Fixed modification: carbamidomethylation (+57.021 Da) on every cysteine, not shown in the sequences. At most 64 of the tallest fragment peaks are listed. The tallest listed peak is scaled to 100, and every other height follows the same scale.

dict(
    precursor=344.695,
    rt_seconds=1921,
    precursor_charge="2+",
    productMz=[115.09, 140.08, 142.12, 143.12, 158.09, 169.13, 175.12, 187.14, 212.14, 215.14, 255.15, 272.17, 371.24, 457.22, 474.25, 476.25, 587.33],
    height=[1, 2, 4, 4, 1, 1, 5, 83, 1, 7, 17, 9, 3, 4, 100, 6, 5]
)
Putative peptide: TLMAPR
Assignment confidence: good, 95%
Could also be: nothing close
Chemical formula: C29H53N9O8S; Calculated monoisotopic mass: 687.3738 Da; Explained intensity: 91%; Cleavages seen: 4 of 5; Protein match: Dual specificity protein phosphatase 14 (DUSP14, O95147); Residues: 12-17; Residues the ladder does not order: M3-A4
Interpreted peaks: 158.09 -> y1-NH3; 175.12 -> y1; 187.14 -> a2; 215.14 -> b2; 255.15 -> y2-NH3; 272.17 -> y2; 457.22 -> y4-NH3; 474.25 -> y4; 587.33 -> y5

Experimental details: The sample comes from Homo sapiens. Proteins were cut into peptides with trypsin. The spectra were recorded with HCD fragmentation.